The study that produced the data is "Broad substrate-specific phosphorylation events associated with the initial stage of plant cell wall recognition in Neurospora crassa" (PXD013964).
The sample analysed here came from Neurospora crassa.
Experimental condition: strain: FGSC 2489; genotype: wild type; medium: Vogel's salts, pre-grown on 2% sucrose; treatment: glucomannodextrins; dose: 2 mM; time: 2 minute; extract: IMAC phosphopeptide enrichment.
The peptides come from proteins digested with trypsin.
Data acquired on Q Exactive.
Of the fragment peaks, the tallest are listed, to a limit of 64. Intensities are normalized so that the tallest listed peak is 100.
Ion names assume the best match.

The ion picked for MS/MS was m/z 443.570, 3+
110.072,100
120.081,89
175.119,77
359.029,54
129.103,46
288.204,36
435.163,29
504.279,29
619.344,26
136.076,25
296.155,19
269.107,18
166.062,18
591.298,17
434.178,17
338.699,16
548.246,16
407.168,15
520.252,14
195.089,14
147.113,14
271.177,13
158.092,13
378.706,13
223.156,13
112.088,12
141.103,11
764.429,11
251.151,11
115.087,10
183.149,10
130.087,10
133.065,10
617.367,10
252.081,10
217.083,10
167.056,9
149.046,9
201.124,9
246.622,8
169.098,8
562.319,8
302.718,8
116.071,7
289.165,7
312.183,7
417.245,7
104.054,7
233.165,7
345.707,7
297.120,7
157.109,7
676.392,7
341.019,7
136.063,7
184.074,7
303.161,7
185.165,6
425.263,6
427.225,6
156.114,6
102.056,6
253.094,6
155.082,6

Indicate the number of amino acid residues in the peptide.
It contains 11 residues.

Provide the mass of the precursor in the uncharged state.
It is 1327.688 Da, since (m/z − 1.00728) × 3 gives that value.

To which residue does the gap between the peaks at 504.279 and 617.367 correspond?
The residue matching the gap of 113.088 is leucine or isoleucine (L/I), residue mass 113.084.

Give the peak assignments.
y1 = 175.119; y2 = 288.204; y3 = 417.245; y4 = 504.279; y5 = 617.367; y6 = 764.429; y1-18 = 157.109; y1-17 = 158.092; y2-17 = 271.177; b3-18 = 297.120; b4-18 = 434.178; b4-17 = 435.163; b5-17 = 548.246; int(IS) = 201.124; int(SE) = 217.083; int(HI-28) = 223.156; int(HI) = 251.151; int(DH) = 253.094; imm E = 102.056; imm H = 110.072; imm R-17 = 112.088; imm F = 120.081

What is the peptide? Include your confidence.
QADHIFISEIR (confidence 0.99)

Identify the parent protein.
GMP synthase [glutamine-hydrolyzing] (gua-3, Q7S4T9), residues 444 to 454.